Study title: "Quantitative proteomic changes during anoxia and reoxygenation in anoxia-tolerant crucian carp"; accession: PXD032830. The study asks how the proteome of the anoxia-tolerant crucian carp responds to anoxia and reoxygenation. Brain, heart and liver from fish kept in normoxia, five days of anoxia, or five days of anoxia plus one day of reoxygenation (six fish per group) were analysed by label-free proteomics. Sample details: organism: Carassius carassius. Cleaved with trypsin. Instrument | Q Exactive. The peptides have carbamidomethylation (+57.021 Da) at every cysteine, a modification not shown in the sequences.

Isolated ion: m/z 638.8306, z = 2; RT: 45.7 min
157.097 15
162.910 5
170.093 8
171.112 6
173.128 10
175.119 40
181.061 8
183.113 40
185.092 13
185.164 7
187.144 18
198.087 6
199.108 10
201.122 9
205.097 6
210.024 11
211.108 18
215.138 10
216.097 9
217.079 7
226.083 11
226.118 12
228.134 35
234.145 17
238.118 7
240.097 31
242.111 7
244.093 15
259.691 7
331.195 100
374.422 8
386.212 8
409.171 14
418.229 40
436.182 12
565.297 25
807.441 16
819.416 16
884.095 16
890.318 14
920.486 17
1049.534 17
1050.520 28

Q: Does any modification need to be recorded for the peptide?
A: The answer is no.

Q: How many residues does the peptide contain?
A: 11 amino acid residues.

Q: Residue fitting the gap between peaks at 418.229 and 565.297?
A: The distance between the peaks is 147.068, which fits the residue mass of phenylalanine (F), 147.068.

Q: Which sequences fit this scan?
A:
  LNENLQFSPSK	0.99

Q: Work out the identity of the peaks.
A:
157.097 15 ?
162.910 5 ?
170.093 8 ?
171.112 6 ?
173.128 10 ?
175.119 40 ?
181.061 8 ?
183.113 40 ?
185.092 13 ?
185.164 7 ?
187.144 18 ?
198.087 6 ?
199.108 10 ?
201.122 9 ?
205.097 6 ?
210.024 11 ?
211.108 18 b2-17
215.138 10 ?
216.097 9 ?
217.079 7 ?
226.083 11 ?
226.118 12 ?
228.134 35 b2
234.145 17 y2
238.118 7 ?
240.097 31 ?
242.111 7 ?
244.093 15 ?
259.691 7 ?
331.195 100 y3
374.422 8 ?
386.212 8 ?
409.171 14 ?
418.229 40 y4
436.182 12 ?
565.297 25 y5
807.441 16 ?
819.416 16 ?
884.095 16 ?
890.318 14 ?
920.486 17 y8
1049.534 17 y9
1050.520 28 ?

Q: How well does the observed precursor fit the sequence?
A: Using the theoretical m/z of 638.8302, one obtains an error of +0.6 ppm.